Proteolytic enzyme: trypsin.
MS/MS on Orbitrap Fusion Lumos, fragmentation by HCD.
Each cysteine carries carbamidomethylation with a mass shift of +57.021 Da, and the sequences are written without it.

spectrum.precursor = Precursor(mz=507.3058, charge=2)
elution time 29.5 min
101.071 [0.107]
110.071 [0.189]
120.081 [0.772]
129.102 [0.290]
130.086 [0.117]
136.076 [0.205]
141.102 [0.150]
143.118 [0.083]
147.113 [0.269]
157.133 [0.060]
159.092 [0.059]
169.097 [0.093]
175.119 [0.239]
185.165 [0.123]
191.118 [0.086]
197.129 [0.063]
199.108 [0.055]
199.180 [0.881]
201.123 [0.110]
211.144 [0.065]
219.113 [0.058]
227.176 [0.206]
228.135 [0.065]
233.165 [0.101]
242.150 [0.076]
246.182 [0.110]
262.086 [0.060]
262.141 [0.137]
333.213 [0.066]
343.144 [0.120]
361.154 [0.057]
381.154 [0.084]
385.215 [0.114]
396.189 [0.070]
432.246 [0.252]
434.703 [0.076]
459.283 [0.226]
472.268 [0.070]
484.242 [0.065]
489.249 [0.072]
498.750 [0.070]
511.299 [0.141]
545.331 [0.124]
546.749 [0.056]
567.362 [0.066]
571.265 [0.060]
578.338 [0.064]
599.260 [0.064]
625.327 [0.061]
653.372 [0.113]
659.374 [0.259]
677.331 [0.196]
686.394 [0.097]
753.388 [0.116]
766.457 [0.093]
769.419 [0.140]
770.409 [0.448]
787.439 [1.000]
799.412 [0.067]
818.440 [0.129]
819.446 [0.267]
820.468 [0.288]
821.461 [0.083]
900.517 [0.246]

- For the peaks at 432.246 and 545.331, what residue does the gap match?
  With a residue mass of 113.084, leucine or isoleucine (L/I) matches the gap of 113.085.

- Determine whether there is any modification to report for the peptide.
  Negative.

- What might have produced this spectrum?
  LLQNIGIDK
Reliability: secure, 99%

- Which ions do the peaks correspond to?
  y1 at 147.113, y2 at 262.141, y4 at 432.246, y5 at 545.331, y6 at 659.374, y7 at 787.439, y8 at 900.517, b2 at 227.176, y1-18 at 129.102, y1-17 at 130.086, y7-18 at 769.419, y7-17 at 770.409, y7-18(2+) at 385.215, a2 at 199.180, internal-NI at 228.135, internal-LQ at 242.150, Q immonium at 101.071